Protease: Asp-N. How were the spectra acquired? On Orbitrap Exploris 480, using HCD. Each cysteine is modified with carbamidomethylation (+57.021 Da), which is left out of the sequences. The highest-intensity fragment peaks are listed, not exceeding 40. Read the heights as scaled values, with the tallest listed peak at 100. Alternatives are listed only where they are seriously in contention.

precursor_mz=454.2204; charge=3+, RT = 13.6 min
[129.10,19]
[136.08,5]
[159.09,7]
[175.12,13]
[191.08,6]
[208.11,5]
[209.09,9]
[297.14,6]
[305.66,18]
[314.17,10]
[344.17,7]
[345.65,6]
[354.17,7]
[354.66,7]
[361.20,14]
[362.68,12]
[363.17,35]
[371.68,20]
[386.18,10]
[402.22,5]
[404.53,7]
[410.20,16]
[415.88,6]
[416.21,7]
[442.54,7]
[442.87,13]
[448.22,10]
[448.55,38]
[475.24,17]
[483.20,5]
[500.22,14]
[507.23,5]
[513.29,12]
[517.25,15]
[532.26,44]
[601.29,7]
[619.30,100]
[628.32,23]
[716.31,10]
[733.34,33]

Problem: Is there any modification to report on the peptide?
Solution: No modifications to list.

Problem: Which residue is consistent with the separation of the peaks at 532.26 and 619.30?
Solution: Peak-to-peak difference 87.04; matches serine (S), residue mass 87.03.

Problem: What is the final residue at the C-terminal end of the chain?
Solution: R (arginine).

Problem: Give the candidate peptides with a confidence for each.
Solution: DNRNKNSGNWR (very high)

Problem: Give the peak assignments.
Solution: 159.09 (imm. W) | 175.12 (y1) | 305.66 (b5-H2O²⁺) | 344.17 (y2-NH3) | 361.20 (y2) | 362.68 (b6-H2O²⁺) | 363.17 (b6-NH3²⁺) | 371.68 (b6²⁺) | 386.18 (b3) | 415.88 (y10³⁺) | 416.21 (y10³⁺ isotope) | 448.22 (parent-H2O³⁺) | 448.55 (parent-NH3³⁺) | 475.24 (y3) | 483.20 (b4-NH3) | 500.22 (b4) | 513.29 (internal NRNK) | 532.26 (y4) | 601.29 (y5-H2O) | 619.30 (y5) | 628.32 (b5) | 716.31 (y6-NH3) | 733.34 (y6)